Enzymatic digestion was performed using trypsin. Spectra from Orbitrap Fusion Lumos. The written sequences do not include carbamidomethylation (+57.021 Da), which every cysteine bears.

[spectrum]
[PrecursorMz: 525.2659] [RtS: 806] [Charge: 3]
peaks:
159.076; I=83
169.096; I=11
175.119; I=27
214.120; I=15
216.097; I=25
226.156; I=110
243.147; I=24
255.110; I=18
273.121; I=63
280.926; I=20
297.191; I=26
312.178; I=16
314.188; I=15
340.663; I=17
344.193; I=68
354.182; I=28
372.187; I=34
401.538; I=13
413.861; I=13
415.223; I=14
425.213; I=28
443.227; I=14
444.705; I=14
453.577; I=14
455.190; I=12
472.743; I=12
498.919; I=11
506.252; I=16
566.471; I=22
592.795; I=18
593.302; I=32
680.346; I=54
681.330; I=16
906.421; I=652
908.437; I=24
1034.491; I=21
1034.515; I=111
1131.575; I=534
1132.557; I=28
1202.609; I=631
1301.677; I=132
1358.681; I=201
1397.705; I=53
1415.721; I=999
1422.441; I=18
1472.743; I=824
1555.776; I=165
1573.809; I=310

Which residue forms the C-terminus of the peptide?
That is arginine (R).

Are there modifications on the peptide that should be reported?
No modifications to list.

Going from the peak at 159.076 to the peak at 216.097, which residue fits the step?
A difference of 57.021 is observed; it matches glycine (G), residue mass 57.021.

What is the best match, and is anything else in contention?
TGGGVAPKPESSGHHR
Probability correct: 0.99

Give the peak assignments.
[(159.076, "b_2"), (169.096, "int(AP)"), (175.119, "y_1"), (214.120, "int(GGV)"), (216.097, "b_3"), (226.156, "int(PK)"), (255.110, "b_4-H2O"), (273.121, "b_4"), (297.191, "int(APK)"), (312.178, "y_2"), (340.663, "y_6(2+)"), (344.193, "a_5"), (354.182, "b_5-H2O"), (372.187, "b_5"), (425.213, "b_6-H2O"), (443.227, "b_6"), (444.705, "y_8-H2O(2+)"), (506.252, "y_4"), (592.795, "y_11-H2O(2+)"), (593.302, "y_5"), (906.421, "y_8"), (1034.515, "y_9"), (1131.575, "y_10"), (1202.609, "y_11"), (1301.677, "y_12"), (1358.681, "y_13"), (1397.705, "y_14-H2O"), (1415.721, "y_14"), (1472.743, "y_15")]